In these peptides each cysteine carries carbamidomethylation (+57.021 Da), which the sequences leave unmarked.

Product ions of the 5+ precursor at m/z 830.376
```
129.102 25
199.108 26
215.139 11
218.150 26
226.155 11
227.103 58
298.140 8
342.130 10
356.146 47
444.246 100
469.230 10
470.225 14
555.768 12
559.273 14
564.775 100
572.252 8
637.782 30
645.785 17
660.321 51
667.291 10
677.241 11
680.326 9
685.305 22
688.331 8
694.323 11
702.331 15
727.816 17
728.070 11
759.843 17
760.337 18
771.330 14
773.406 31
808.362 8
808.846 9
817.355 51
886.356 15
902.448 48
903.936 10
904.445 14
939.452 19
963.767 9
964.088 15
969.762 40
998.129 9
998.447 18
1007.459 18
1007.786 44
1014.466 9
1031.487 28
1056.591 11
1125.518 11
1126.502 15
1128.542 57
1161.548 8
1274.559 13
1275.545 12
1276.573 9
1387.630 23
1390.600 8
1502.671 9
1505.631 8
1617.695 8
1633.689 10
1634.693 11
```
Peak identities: 218.150 -> y2, 444.246 -> y4, 559.273 -> y5, 660.321 -> y6, 773.406 -> y7, 902.448 -> y8, 1031.487 -> y9, 1128.542 -> y10, 564.775 -> y10++, 226.155 -> b2, 470.225 -> b4, 771.330 -> b6, 886.356 -> b7, 572.252 -> b9++, 645.785 -> b10++, 702.331 -> b11++, 759.843 -> b12++, 1633.689 -> b13, 817.355 -> b13++, 969.762 -> b24+++, 1007.459 -> b25+++, 129.102 -> y1-H2O, 555.768 -> y10-H2O++, 227.103 -> b4-NH3++, 808.846 -> b13-NH3++, 215.139 -> internal IT, 298.140 -> internal PEA, 342.130 -> internal PED, 356.146 -> internal PEE, 469.230 -> internal IPEE, 677.241 -> internal PEGYDD, 685.305 -> internal PEEITD, 760.337 -> b12++ iso1, 1007.786 -> b25+++ iso1, 1634.693 -> b13 iso1
Assignment: KPEDWDDKEFIDDPEDKKPEGYDDIPEEITDPEAK 99%
PTMs: none
Chemical formula: C182H267N41O70
Bonds covered: 18 of 34
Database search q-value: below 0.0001
Protein: Calreticulin (A0A3Q7ENN1)
Residues: 223-257
Organism: Solanum lycopersicum
Observed mass: 4146.844 Da
Order not fixed by the main ion series: K1-P2, E3-D4, W5-D6, K8-E9, P14-D24, P32-E33, A34-K35

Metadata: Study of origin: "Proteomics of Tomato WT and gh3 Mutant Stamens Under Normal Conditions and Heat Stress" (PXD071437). Taxonomy: Solanum lycopersicum. Recorded for this sample: strain: Micro-Tom; material: stamens from 10 mm floral buds. The peptides result from digestion with trypsin. Instrument | Q Exactive.